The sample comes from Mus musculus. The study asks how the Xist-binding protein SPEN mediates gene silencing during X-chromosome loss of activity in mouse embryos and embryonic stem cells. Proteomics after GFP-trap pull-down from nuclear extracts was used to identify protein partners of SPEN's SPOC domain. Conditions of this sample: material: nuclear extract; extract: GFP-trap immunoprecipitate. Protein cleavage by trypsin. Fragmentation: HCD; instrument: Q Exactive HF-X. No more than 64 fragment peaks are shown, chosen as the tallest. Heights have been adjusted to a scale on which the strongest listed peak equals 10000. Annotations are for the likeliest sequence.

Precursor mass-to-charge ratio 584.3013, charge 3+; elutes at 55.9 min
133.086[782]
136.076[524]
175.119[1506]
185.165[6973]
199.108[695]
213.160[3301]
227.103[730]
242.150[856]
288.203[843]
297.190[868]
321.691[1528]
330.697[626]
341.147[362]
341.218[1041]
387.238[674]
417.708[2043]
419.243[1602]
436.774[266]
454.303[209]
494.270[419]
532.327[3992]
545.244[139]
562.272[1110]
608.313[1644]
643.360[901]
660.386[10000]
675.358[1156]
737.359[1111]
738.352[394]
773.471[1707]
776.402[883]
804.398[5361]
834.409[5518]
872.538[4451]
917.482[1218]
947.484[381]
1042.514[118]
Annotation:
  834.409 y7
  804.398 b6
  417.708 y7^2
  608.313 y5
  175.119 y1
  917.482 b7
  675.358 b5
  737.359 y6
  562.272 b4
  776.402 a6
  136.076 imm. Y
  494.270 y4
  341.147 int(PEN)
  545.244 b4-NH3
Putative peptide: NRYQLEIPENFATR
ID confidence: confident, 99%
Modifications: none | Calculated monoisotopic mass: 1749.8798 Da | Matched intensity: 35% | Bonds covered: 8 of 13 | Protein: DNA mismatch repair protein Msh6 (Msh6, P54276) | Position in protein: 972-985 | Species: Mus musculus | Precursor neutral mass: 1749.882 Da